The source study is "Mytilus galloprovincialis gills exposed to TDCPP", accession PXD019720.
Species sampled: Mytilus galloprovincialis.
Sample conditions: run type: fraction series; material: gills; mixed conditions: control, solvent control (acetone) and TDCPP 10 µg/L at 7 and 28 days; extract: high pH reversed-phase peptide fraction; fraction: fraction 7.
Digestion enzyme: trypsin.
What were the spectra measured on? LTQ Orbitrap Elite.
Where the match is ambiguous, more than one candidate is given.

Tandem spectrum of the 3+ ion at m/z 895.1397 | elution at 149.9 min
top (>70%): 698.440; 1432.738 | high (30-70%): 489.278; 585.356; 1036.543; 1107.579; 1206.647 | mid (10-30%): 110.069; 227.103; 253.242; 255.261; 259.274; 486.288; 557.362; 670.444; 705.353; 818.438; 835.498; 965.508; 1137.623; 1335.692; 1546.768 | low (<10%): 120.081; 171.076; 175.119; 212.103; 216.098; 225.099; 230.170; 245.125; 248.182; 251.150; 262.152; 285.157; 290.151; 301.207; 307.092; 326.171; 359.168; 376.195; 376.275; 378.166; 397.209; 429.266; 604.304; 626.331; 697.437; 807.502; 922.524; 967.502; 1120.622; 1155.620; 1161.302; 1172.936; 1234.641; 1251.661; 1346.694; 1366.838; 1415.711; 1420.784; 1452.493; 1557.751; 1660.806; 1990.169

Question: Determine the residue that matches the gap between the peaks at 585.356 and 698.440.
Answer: The peaks are 113.084 apart, matching leucine or isoleucine (L/I) with residue mass 113.084.

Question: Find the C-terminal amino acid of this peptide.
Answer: R (arginine).

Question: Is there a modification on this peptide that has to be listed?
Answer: Yes, as follows: a TMT 6/10/11-plex tag on the N-terminus.

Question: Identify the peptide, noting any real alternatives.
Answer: (tmt)-AQGVLHSTNNPEVAAFITDINSR
Assignment confidence: 0.99
Alternatives: none close

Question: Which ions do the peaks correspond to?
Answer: 110.069 immonium H | 120.081 immonium F | 175.119 y1 | 212.103 int(NP) | 216.098 int(TN) | 225.099 int(HS) | 227.103 int(PE) | 230.170 whole tag | 245.125 y2-NH3 | 251.150 int(LH) | 262.152 y2 | 285.157 int(QGV) | 290.151 int(AAF) | 301.207 b1 | 326.171 int(PEV) | 359.168 y3-NH3 | 376.195 y3 | 397.209 int(PEVA) | 429.266 b2 | 486.288 b3 | 489.278 y4 | 557.362 a4 | 585.356 b4 | 604.304 y5 | 626.331 b10 2+ | 670.444 a5 | 698.440 b5 | 705.353 y6 | 807.502 a6 | 818.438 y7 | 835.498 b6 | 922.524 b7 | 965.508 y8 | 1036.543 y9 | 1107.579 y10 | 1137.623 b9 | 1206.647 y11 | 1234.641 b10-NH3 | 1251.661 b10 | 1335.692 y12 | 1415.711 y13-NH3 | 1432.738 y13

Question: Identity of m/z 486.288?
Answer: m/z 486.288 corresponds to b3, i.e. the first 3 residues (AQG), charge 1+.